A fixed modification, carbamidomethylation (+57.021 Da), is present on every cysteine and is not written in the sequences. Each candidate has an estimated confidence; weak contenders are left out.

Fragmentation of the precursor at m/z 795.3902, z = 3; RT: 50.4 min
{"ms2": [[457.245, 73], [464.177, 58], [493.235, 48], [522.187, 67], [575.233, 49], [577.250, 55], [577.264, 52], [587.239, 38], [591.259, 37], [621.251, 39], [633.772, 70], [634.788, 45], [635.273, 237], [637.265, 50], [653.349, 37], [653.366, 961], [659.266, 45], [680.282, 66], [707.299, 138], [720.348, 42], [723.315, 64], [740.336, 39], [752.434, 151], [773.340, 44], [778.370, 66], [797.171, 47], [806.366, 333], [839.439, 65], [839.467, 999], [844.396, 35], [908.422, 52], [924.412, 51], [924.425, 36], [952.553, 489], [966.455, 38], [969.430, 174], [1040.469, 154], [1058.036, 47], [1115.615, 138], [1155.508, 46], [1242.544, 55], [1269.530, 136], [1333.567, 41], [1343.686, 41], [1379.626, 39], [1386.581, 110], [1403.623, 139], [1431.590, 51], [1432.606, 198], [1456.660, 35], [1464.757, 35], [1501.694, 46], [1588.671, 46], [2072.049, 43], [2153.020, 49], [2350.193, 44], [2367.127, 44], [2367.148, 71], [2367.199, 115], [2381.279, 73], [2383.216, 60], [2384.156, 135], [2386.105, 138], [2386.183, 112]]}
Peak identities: 457.245: y3, 464.177: int(YAN[+0.9840]N), 635.273: b12++, 653.366: y5, 707.299: b7, 752.434: y6, 773.340: b14++, 778.370: a8, 806.366: b8, 839.439: y14++, 839.467: y7, 952.553: y8, 969.430: b9, 1040.469: b10, 1115.615: y9, 1155.508: b11, 1269.530: b12, 1432.606: b13, 2384.156: precursor
Proposed peptide: GKDGYDAVYAN[+0.9840]NYLSVPVYFK
Match confidence: moderate
Alternative assignments: GKDGYDAVYANN[+0.9840]YLSVPVYFK - very low
Protein's organism: Chryseobacterium nematophagum | Precursor neutral mass: 2383.149 Da

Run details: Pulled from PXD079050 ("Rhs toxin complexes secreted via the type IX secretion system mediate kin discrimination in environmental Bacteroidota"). Source species: Chryseobacterium nematophagum. Sample conditions: material: culture supernatant (secreted proteins); time: overnight culture; extract: TCA precipitation. Digestion was done with trypsin. Run on timsTOF HT.